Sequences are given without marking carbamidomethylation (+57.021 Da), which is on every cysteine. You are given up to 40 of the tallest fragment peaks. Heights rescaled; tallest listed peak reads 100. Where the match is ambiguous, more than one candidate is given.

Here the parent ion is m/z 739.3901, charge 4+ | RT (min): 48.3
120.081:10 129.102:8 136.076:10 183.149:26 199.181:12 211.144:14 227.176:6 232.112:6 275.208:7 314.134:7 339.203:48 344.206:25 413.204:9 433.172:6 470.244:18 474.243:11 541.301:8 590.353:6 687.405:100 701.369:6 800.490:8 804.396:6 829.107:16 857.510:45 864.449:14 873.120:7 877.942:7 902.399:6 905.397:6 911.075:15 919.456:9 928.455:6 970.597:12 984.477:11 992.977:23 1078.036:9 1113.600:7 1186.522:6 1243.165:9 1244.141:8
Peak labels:
* 275.208 = y2 +KK
* 590.353 = y5 +SEV
* 687.405 = y6 +P
* 344.206 = y6^2
* 800.490 = y7 +L
* 857.510 = y8 +G
* 970.597 = y9 +L
* 864.449 = y16^2
* 1243.165 = y23^2
* 829.107 = y23^3
* 211.144 = b2 +PI
* 339.203 = b3 +Q
* 470.244 = b4 +M
* 902.399 = b8
* 804.396 = b15^2
* 877.942 = b16^2 +F
* 928.455 = b17^2 +T
* 992.977 = b18^2 +E
* 1078.036 = b20^2 +LG
* 129.102 = y1-H2O
* 919.456 = b17-H2O^2
* 984.477 = b18-NH3^2
* 183.149 = a2
* 199.181 = internal LI-CO
* 227.176 = internal LI
* 314.134 = internal PSE
* 413.204 = internal PSEV
* 433.172 = internal PYGD
* 541.301 = internal PSEVK
* 120.081 = immonium F
* 136.076 = immonium Y
What it could be:
#1 PIQMPYGDVLIHAGDFTELGLPSEVKK (secure, 99%)
Molecular formula: C135H212N32O40S | Monoisotopic mass: 2953.5259 Da | Precursor mass error: +1.8 ppm | Explained intensity: 88% | From protein: Metallophosphoesterase domain-containing protein 1 (MPPED1, O15442) | Residues: 104-130 | Organism: Homo sapiens | Residues the ladder does not order: P1-I2, P5-D8, V9-I11, H12-D15, S23-V25

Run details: Species of origin: Homo sapiens. The data were collected using HCD fragmentation.